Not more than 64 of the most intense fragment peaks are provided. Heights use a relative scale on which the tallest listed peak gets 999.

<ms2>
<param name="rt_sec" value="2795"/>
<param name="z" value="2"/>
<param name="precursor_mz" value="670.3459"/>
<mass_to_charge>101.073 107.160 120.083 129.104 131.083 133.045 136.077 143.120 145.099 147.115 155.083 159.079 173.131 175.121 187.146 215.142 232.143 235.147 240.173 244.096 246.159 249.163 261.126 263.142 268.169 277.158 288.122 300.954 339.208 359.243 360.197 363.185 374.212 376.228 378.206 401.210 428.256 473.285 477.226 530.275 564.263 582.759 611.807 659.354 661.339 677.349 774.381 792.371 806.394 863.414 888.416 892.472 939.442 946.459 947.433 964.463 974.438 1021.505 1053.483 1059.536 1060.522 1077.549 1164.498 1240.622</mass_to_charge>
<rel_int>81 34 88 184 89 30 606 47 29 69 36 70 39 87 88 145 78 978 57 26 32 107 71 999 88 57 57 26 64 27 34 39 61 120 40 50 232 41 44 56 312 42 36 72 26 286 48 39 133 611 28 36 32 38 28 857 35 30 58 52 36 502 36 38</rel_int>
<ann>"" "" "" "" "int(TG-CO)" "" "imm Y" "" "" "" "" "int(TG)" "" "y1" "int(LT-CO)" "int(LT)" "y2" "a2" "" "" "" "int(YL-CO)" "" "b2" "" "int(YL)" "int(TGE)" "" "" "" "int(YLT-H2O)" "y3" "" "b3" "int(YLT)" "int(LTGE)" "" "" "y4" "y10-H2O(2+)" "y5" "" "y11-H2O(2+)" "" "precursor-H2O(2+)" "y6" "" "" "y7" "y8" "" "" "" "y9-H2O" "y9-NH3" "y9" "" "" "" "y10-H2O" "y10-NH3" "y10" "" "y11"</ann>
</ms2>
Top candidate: VYLTGEISNMGR
Estimated probability: 99%
Modifications: none
Elemental formula: C57H94N16O19S
Calculated mass: 1338.6602 Da
Error: +12.7 ppm
Explained intensity: 79%
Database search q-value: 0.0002

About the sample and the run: Sample details: material: bacterial cells; medium: meat simulation medium; time: exponential growth phase. Digest: trypsin. Mass spectrometer Q Exactive HF-X, fragmentation HCD.